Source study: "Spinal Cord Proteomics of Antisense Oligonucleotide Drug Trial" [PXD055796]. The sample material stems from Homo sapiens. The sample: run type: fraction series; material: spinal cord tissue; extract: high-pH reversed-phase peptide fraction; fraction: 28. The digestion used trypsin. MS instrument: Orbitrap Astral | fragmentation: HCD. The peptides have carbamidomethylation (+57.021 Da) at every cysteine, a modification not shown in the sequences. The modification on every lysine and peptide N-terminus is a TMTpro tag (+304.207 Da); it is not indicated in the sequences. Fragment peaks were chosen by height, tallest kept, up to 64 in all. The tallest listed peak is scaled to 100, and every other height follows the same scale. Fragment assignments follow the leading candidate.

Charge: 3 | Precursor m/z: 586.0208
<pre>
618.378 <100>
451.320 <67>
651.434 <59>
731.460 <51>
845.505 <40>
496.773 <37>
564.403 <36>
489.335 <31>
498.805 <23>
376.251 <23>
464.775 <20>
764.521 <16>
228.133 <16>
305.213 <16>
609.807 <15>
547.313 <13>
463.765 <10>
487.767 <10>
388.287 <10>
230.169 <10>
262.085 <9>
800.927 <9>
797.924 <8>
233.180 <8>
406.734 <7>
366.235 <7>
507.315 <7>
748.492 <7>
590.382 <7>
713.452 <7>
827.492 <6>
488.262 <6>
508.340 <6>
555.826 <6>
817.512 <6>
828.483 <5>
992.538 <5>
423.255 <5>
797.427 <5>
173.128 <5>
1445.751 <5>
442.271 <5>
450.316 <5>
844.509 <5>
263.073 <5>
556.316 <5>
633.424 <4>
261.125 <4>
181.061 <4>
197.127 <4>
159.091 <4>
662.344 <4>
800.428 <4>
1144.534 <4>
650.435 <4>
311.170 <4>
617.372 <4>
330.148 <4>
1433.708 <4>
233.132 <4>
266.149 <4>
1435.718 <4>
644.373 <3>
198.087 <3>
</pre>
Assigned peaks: y1 at 451.32, y2 at 564.40, y3 at 651.43, y4 at 764.52, b1 at 376.25, b2 at 489.34, b3 at 618.38, b4 at 731.46, b5 at 845.51, b6 at 992.54, y3-18 at 633.42, b4-18 at 713.45, b5-18 at 827.49, b5-17 at 828.48, a3 at 590.38, a5 at 817.51, LN internal at 228.13, M[Oxidation]L-28 internal at 233.13, M[Oxidation]L internal at 261.13, NM[Oxidation] internal at 262.09, intact tag at 305.21
Match: ALELNM[Oxidation]LSLK
Posterior probability: 99%
Runners-up: none close
Modified residues: oxidation on M6
Theoretical neutral mass: 1755.0461 Da
Precursor mass error: -3.2 ppm
Intensity explained: 61%
Bond coverage: 9 of 9
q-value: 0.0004
Protein: Phosphoserine aminotransferase (PSAT1, Q9Y617)